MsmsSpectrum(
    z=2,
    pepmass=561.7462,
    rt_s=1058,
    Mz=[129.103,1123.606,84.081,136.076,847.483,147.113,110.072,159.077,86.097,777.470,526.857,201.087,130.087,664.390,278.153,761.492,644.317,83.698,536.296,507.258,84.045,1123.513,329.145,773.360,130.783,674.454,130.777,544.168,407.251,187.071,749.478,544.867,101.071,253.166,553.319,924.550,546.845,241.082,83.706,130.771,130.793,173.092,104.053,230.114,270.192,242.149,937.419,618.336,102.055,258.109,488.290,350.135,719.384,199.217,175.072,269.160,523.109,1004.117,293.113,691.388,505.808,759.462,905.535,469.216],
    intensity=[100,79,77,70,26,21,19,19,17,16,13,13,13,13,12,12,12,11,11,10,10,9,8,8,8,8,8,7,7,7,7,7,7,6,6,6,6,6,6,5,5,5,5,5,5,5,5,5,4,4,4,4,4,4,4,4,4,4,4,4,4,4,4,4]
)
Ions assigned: 147.113 = y1 +K; 278.153 = y2 +M; 507.258 = y4 +TQ; 644.317 = y5 +H; 773.360 = y6 +E; 187.071 = b2 +DA; 350.135 = b3 +Y; 129.103 = y1-18; 130.087 = y1-17; 159.077 = a2; 84.045 = Imm-E-18; 84.081 = Imm-K-17; 101.071 = Imm-Q; 102.055 = Imm-E; 104.053 = Imm-M; 110.072 = Imm-H; 136.076 = Imm-Y
Likeliest peptide: DAYEHTQMK
Posterior probability: 99%
Modifications: none
Formula: C47H71N13O17S
Calculated mass: 1121.4812 Da
Precursor error: -2.9 ppm
Bonds covered: 6 of 8
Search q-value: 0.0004
From protein: B-cell receptor-associated protein 29 (BCAP29, Q9UHQ4)
Taxon: Homo sapiens
Observed mass: 1121.478 Da

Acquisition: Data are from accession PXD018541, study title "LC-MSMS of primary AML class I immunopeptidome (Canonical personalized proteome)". Sample source (organism): Homo sapiens. Recorded for this sample: material: leukemic blasts; clinical group: acute myeloid leukemia; extract: MHC class I peptides. No protease digestion was performed before the peptides were measured. These spectra were measured on Q Exactive HF.